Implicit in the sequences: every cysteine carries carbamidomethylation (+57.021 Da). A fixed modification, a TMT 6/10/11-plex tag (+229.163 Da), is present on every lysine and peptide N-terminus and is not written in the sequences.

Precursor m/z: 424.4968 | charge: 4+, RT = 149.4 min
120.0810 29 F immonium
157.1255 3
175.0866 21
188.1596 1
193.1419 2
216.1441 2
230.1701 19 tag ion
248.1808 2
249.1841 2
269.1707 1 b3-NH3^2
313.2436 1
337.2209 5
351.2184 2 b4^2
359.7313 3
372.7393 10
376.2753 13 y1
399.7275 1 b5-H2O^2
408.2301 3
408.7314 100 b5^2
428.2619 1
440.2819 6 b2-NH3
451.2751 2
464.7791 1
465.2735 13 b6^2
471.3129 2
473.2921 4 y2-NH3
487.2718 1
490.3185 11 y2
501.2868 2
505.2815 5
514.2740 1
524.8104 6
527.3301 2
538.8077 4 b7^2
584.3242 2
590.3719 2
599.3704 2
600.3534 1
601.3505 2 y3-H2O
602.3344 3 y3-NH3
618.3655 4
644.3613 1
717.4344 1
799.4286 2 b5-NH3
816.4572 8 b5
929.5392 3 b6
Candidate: RAPFDLFENK, 99%
Modified residues: only the fixed ones; Precursor error: +1.4 ppm; Matched intensity: 70%; Neutral mass: 1693.958 Da

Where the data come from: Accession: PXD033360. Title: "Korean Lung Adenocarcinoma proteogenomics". Organism: Homo sapiens. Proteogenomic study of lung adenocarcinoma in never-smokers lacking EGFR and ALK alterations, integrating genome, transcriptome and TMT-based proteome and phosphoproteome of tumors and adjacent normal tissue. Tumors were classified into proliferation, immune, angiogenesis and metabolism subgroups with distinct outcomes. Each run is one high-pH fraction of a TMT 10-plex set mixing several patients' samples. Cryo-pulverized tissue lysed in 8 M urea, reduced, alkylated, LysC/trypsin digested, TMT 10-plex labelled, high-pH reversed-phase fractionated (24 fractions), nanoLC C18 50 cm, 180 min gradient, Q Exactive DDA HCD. Conditions of this sample: material: lung tissue; clinical group: never-smoker lung adenocarcinoma without EGFR or ALK alteration; extract: tryptic peptides, high-pH reversed-phase fraction, global proteome; fraction: 16. The digest was prepared with trypsin. The fragmentation method was HCD, and the measurements were made on Q Exactive.